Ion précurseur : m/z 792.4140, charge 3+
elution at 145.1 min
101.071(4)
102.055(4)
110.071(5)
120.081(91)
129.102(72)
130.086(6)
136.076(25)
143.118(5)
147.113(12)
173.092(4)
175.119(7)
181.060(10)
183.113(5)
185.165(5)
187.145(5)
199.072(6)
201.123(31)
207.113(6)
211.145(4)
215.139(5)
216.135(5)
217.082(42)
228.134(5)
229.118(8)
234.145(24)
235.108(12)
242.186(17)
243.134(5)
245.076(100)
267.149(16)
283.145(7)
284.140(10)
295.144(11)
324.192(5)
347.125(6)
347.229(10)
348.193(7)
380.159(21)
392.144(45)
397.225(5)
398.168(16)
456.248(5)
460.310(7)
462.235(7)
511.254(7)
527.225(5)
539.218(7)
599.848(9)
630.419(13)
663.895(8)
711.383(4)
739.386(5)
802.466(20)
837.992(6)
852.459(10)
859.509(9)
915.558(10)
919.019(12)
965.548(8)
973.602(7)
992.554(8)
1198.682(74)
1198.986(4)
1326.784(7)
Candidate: DEFFYSFLKPWLGDGLLISK
Certainty: 0.99
Matched intensity: 83%
Backbone bonds with an ion: 12 of 19
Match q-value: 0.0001
Source protein: Cytochrome P450, family 4, subfamily f, polypeptide 39 (Cyp4f39, Q8BGU0)
Protein positions: 129-148
Protein's organism: Mus musculus
Assigned peaks: 102.06 immonium E, 120.08 immonium F, 129.10 y1-H2O+, 130.09 y1-NH3+, 136.08 immonium Y, 147.11 y1+, 183.11 internal IS-H2O, 201.12 internal IS, 207.11 internal SF-CO, 216.14 y2-H2O+, 217.08 a2+, 234.15 y2+, 235.11 internal SF, 242.19 internal LK, 245.08 b2+, 267.15 internal FF-CO, 284.14 internal PW, 295.14 internal FF, 347.23 y3+, 348.19 internal SFL, 380.16 internal FYS-H2O, 392.14 b3+, 397.23 internal PWL, 398.17 internal FYS, 460.31 y4+, 511.25 internal YSFL, 539.22 b4+, 599.85 y11++, 630.42 y6+, 663.90 y12++, 802.47 y8+, 915.56 y9+, 919.02 y16++, 992.55 y17++, 1198.68 y11+, 1326.78 y12+

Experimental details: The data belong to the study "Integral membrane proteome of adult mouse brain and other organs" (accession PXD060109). The analysed material came from Mus musculus. Sample details: genotype: wild type; material: bladder; extract: integral membrane fraction (carbonate-extracted); time: adult. Proteins were digested with trypsin.